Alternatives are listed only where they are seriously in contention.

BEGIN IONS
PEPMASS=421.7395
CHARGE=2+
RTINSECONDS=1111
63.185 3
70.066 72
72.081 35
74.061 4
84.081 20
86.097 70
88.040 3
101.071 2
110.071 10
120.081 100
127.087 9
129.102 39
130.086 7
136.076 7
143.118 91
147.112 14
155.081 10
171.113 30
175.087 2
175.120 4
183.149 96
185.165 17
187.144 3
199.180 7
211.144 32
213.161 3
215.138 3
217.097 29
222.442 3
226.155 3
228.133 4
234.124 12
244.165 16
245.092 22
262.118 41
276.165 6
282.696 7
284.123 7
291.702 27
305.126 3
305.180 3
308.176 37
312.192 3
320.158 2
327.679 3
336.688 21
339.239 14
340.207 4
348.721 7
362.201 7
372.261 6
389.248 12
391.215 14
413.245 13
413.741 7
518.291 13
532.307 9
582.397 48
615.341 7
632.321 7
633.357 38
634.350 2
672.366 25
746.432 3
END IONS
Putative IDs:
- AVGPEITR: 0.99
Monoisotopic mass: 841.4658 Da
Matched intensity: 37%
Bond coverage: 6 of 7
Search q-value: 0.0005
Source protein: Protein phosphatase PP2A regulatory subunit A (PSYICH_LOCUS15437, A0A9P0D5U4)
Location: 275-282
Neutral mass: 841.464 Da
Residues the ladder does not order: A1-V2
Fragment annotation:
- y1, 175.120
- y2, 276.165
- y3, 389.248
- y4, 518.291
- y5, 615.341
- y5^2, 308.176
- y6, 672.366
- y6^2, 336.688
- b2, 171.113
- b3, 228.133
- y6-H2O^2, 327.679
- a2, 143.118
- internal GPE, 284.123
- imm P, 70.066
- imm V, 72.081
- imm T, 74.061
- imm L/I, 86.097

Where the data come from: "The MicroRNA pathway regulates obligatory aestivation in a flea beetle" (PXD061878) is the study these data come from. Taxonomy: Psylliodes chrysocephalus. The sample: material: whole body, adult females (pool of 4). Cleaved with trypsin. Mass spectrometer: Q Exactive. Fragmentation method: HCD.